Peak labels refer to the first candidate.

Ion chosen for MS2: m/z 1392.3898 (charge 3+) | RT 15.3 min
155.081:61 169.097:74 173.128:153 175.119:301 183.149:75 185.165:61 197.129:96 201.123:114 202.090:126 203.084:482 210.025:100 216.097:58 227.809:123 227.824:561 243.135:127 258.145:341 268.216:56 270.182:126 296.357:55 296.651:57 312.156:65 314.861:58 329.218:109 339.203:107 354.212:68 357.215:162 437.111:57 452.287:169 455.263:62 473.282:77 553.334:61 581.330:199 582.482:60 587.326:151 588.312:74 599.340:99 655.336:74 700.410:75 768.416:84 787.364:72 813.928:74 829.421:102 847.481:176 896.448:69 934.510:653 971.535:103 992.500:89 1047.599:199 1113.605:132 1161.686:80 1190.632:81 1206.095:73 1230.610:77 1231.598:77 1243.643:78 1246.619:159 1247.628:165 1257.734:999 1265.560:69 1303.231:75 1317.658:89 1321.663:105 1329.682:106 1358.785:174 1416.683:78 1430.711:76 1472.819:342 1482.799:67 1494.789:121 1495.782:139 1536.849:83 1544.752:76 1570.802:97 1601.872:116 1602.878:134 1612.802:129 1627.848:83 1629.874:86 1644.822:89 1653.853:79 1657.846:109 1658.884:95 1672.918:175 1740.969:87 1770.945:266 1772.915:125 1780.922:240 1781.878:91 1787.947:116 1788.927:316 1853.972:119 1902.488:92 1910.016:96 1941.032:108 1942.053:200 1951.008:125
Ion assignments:
* 155.081 = int PG
* 173.128 = a2
* 175.119 = y1
* 201.123 = b2
* 216.097 = int NT
* 243.135 = int LE
* 258.145 = b3
* 270.182 = int GVL
* 329.218 = a4
* 339.203 = b4-H2O
* 357.215 = b4
* 452.287 = b5-H2O
* 473.282 = y4
* 581.330 = b6-H2O
* 587.326 = y5
* 599.340 = b6
* 700.410 = y6
* 829.421 = b15++
* 847.481 = y7
* 934.510 = y8
* 1047.599 = y9
* 1243.643 = b23-NH3++
* 1257.734 = y11
* 1358.785 = y12
* 1472.819 = y13
* 1494.789 = b14
* 1495.782 = b14 isotope
* 1601.872 = y14
* 1602.878 = y14 isotope
* 1612.802 = b30-NH3++
* 1657.846 = b15
* 1672.918 = y15
* 1770.945 = b16
* 1787.947 = y16
* 1788.927 = y32++
* 1910.016 = y34++
* 1941.032 = b18
* 1951.008 = y17
Call: TVGVLEPGIERVEDYLGIGNLYDAENTPLISFLNNAIR
Match probability: 0.99
Next best: -
Mods: none
Chemical formula: C187H296N48O60
Theoretical neutral mass: 4174.1586 Da
Matched intensity: 54%
Backbone bonds with an ion: 22 of 37
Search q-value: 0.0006
Measured neutral mass: 4174.148 Da

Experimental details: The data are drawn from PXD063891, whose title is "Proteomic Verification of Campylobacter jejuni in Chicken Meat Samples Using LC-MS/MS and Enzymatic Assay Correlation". The peptides result from digestion with trypsin. Which instrument? Orbitrap Exploris 240.